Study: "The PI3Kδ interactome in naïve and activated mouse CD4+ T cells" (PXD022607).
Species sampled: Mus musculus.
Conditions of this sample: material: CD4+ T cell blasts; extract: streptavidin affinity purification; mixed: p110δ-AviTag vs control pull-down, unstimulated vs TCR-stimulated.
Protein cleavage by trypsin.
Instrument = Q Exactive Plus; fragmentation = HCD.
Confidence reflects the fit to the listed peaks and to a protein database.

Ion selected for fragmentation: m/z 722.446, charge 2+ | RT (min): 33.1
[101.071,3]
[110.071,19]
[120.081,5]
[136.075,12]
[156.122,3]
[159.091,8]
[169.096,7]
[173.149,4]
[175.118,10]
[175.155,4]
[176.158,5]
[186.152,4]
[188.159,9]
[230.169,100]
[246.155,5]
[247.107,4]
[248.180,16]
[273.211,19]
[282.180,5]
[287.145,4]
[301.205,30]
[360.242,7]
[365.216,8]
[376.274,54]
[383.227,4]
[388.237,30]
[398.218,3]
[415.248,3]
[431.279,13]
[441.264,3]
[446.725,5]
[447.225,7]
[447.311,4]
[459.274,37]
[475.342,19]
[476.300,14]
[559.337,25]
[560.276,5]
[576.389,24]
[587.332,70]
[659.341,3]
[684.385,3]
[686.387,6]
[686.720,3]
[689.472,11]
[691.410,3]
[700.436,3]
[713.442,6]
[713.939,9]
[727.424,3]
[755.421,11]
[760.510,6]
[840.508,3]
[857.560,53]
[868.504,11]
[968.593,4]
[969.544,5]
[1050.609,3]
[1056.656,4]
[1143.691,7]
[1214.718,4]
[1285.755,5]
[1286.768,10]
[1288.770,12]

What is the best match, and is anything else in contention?
* [TMT6plex]-ASAQPALTVK[TMT6plex]: 99%

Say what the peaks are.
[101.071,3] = Q immonium
[110.071,19] = ?
[120.081,5] = ?
[136.075,12] = ?
[156.122,3] = ?
[159.091,8] = ?
[169.096,7] = int. PA
[173.149,4] = ?
[175.118,10] = ?
[175.155,4] = ?
[176.158,5] = ?
[186.152,4] = ?
[188.159,9] = ?
[230.169,100] = cleaved tag
[246.155,5] = ?
[247.107,4] = ?
[248.180,16] = ?
[273.211,19] = a1
[282.180,5] = int. PAL
[287.145,4] = ?
[301.205,30] = b1
[360.242,7] = a2
[365.216,8] = ?
[376.274,54] = y1
[383.227,4] = int. PALT
[388.237,30] = b2
[398.218,3] = ?
[415.248,3] = ?
[431.279,13] = a3
[441.264,3] = b3-H2O
[446.725,5] = ?
[447.225,7] = ?
[447.311,4] = ?
[459.274,37] = b3
[475.342,19] = y2
[476.300,14] = ?
[559.337,25] = a4
[560.276,5] = ?
[576.389,24] = y3
[587.332,70] = b4
[659.341,3] = ?
[684.385,3] = b5
[686.387,6] = ?
[686.720,3] = ?
[689.472,11] = y4
[691.410,3] = ?
[700.436,3] = ?
[713.442,6] = p-H2O++
[713.939,9] = p-NH3++
[727.424,3] = a6
[755.421,11] = b6
[760.510,6] = y5
[840.508,3] = a7
[857.560,53] = y6
[868.504,11] = b7
[968.593,4] = y7-NH3
[969.544,5] = b8
[1050.609,3] = b9-H2O
[1056.656,4] = y8
[1143.691,7] = y9
[1214.718,4] = ?
[1285.755,5] = ?
[1286.768,10] = ?
[1288.770,12] = ?

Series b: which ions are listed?
b1, b2, b3, b4, b5, b6, b7 and b8.

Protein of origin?
Uncharacterized protein C19orf47 homolog (Q8R3Y5), residues 295 to 304 (shared; other genes: 1).

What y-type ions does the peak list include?
y1, y2, y3, y4, y5, y6, y8 and y9.

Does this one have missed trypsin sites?
No missed cleavages.